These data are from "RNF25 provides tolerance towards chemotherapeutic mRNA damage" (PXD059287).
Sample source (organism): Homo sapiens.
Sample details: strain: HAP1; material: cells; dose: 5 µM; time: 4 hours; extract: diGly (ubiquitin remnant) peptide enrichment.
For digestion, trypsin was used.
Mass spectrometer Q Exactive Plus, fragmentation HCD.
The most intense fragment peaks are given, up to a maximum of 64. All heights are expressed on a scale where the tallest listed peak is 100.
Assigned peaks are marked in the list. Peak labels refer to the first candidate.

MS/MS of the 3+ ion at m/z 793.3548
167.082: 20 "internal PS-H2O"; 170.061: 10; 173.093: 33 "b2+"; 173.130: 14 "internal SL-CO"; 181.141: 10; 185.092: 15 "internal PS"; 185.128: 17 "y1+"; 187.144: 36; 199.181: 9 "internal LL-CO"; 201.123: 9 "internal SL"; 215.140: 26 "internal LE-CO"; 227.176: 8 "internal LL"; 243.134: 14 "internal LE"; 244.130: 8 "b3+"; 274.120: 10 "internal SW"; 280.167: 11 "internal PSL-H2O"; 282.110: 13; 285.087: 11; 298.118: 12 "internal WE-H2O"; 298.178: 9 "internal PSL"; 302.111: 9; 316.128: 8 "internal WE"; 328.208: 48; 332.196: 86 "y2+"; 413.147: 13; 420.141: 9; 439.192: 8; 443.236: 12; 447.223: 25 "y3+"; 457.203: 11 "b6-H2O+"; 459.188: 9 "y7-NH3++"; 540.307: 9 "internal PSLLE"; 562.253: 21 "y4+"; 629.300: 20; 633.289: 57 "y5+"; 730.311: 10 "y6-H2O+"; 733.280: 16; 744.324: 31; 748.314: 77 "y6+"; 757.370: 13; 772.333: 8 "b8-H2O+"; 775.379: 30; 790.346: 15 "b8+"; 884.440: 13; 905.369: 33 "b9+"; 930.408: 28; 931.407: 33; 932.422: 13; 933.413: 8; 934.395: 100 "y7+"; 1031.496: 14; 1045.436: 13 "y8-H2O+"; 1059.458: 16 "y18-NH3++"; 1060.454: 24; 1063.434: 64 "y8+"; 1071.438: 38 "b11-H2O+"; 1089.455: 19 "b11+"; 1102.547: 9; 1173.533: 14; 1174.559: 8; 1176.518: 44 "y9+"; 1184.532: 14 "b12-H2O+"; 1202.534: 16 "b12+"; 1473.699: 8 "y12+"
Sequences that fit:
1) TAAGSSWEDPSLLEWDADDFR(+10.01), near certain
Calculated monoisotopic mass: 2377.0374 Da
Mass error: +2.2 ppm
Share of listed intensity explained: 67%
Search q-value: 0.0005
From protein: RNA-binding protein 42 (RBM42, Q9BTD8)
Location: 362-382
Observed mass: 2377.043 Da